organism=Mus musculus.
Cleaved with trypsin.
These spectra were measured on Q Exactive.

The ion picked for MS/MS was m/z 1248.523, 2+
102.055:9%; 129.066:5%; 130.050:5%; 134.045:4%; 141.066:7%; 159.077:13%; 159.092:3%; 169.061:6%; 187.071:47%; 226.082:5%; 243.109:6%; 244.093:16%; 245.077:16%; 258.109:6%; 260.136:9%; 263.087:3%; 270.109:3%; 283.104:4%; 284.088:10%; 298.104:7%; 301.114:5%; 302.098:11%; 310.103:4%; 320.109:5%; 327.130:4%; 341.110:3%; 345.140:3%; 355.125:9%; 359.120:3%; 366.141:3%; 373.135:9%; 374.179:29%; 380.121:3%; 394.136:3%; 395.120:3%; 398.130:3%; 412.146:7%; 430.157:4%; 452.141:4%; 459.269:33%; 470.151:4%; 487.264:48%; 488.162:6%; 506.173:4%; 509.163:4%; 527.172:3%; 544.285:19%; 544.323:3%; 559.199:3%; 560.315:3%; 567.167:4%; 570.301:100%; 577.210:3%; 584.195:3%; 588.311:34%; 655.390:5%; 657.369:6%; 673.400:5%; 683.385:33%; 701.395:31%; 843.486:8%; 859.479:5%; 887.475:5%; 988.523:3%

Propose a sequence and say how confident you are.
[+144.1021]-DNLTLWTSENQGDEGDAGEGEN[+0.9840]
Chance of being right: 85%

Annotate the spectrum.
134.05 (y1), 263.09 (y2), 320.11 (y3), 506.17 (y5), 577.21 (y6), 260.14 (b1), 374.18 (b2), 487.26 (b3), 588.31 (b4), 701.40 (b5), 887.48 (b6), 988.52 (b7), 245.08 (y2-H2O), 302.10 (y3-H2O), 488.16 (y5-H2O), 559.20 (y6-H2O), 570.30 (b4-H2O), 683.39 (b5-H2O), 459.27 (a3), 560.32 (a4), 673.40 (a5), 859.48 (a6), 129.07 (internal AG), 159.08 (internal EG-CO), 169.06 (internal EG-H2O), 187.07 (internal EG), 226.08 (internal EN-H2O), 243.11 (internal NQ), 244.09 (internal EN), 258.11 (internal AGE), 301.11 (internal QGD), 359.12 (internal GDEG), 373.14 (internal EGDA), 430.16 (internal QGDE), 102.06 (immonium E), 159.09 (immonium W)